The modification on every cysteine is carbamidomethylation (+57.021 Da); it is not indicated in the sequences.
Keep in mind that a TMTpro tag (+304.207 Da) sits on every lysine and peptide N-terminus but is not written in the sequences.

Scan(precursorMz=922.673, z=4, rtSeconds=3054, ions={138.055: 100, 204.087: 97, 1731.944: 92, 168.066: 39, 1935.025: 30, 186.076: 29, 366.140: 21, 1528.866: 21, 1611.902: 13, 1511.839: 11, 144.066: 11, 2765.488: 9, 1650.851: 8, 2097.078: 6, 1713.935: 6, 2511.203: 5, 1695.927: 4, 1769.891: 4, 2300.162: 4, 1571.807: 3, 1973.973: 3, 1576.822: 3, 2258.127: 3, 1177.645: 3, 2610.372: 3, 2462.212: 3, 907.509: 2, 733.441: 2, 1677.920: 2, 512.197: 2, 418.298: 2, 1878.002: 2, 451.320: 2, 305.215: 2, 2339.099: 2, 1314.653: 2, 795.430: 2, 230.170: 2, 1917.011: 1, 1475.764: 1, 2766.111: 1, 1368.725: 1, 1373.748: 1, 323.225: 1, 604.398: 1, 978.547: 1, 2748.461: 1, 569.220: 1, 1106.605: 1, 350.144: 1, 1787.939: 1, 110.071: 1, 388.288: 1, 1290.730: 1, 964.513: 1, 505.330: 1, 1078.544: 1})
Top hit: LSVECANK plus an N-glycan near 2159 Da; its composition is open
Match probability: 90%
Neutral mass: 3686.663 Da
Annotation:
ion	m/z
ox HexNAc fragment	138.055
ox HexNAc fragment	144.066
ox HexNAc-2H2O	168.066
ox HexNAc-H2O	186.076
ox HexNAc	204.087
cleaved tag	305.215
ox HexHexNAc	366.140
b1	418.298
y1	451.320
b2	505.330
ox HexHexNAcFuc	512.197
b3	604.398
b4	733.441
b6	964.513
b7	1078.544
Y0	1528.866
Y1	1731.944
Y1+Fuc	1878.002
Y2	1935.025
Y3	2097.078

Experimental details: Origin (species): Rattus norvegicus. Protease: trypsin. Recorded on Q Exactive HF.